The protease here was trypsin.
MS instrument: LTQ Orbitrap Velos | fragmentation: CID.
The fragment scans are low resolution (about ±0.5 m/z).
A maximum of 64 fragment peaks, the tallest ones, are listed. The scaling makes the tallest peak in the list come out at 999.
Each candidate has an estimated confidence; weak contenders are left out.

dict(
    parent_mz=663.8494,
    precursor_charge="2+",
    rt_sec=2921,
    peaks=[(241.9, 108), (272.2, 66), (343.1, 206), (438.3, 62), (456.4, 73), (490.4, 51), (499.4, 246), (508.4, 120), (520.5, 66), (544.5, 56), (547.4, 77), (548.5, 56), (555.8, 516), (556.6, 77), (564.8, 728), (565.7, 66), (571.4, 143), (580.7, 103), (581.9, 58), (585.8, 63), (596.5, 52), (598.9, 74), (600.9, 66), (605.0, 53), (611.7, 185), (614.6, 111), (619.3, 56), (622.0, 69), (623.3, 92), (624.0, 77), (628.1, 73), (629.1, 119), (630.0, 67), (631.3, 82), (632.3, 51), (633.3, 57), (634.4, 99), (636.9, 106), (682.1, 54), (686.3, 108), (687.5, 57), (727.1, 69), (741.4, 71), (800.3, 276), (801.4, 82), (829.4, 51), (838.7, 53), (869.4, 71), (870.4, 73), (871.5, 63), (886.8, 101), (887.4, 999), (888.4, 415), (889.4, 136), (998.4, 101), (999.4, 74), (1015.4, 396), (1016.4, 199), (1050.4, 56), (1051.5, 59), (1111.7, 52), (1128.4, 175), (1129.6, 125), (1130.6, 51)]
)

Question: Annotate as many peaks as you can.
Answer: 272.2 y2; 343.1 y3; 456.4 y4; 571.4 y5; 686.3 y6; 800.3 y7; 887.4 y8; 1015.4 y9; 508.4 y9^2; 1128.4 y10; 564.8 y10^2; 614.6 y11^2; 438.3 y4-H2O; 869.4 y8-H2O; 870.4 y8-NH3; 998.4 y9-NH3; 555.8 y10-H2O^2; 623.3 b6-H2O; 499.4 a5 or y9-H2O^2; 801.4 y7 M+1; 888.4 y8 M+1; 999.4 y9-NH3 M+1; 1016.4 y9 M+1; 1129.6 y10 M+1

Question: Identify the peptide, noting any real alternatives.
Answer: VVIQSNDDIASR(+10)
Certainty: 99%

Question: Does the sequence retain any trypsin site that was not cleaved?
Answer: Zero missed sites.

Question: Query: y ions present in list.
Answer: y2, y3, y4, y5, y6, y7, y8, y9, y10 and y11.

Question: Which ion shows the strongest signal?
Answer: The signal at m/z 887.4 corresponds to y8, namely the last 8 residues (SNDDIASR), charge 1+.

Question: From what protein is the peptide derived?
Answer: Ubiquitin carboxyl-terminal hydrolase 9X (USP9X, Q93008), residues 777 to 788.